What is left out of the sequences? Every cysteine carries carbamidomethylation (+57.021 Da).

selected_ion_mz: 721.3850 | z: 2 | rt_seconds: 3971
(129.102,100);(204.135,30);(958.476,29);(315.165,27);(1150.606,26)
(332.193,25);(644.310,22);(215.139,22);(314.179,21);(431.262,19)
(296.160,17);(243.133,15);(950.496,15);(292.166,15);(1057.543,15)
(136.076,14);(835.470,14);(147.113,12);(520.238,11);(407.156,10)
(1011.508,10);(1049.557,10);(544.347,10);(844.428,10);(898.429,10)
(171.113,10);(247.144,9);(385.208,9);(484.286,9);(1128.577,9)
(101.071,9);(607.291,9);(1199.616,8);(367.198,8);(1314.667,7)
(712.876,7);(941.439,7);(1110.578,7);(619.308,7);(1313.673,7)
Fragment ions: 147.11 y1, 204.14 y2, 332.19 y3, 431.26 y4, 544.35 y5, 835.47 y7, 950.50 y8, 1049.56 y9, 1150.61 y10, 1313.67 y11, 292.17 b2, 898.43 b7, 1011.51 b8, 1110.58 b9, 129.10 y1-18, 315.17 y3-17, 712.88 parent-17^2+, 407.16 internal DYQ, 520.24 internal DYQL, 101.07 immonium Q, 136.08 immonium Y, 1314.67 y11 isotope
Sequence: KYTVDYQLVQGK
ID confidence: almost certain, 99%
Other contenders: none close
Monoisotopic mass: 1440.7613 Da
Explained intensity: 63%
Order not fixed by the main ion series: Y6-Q7
Further peaks fit a co-eluting peptide: ELAAVNTVCSHIK/2 at m/z 721.38, with 243.13 b2, 385.21 b4, 484.29 y4, 958.48 y8, 1057.54 y9, 1128.58 y10, 1199.62 y11

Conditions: The biological source of the sample is Dreissena rostriformis bugensis. Conditions of this sample: material: digestive gland. Proteins were digested with trypsin. Measurements were performed with Q Exactive HF-X as the instrument.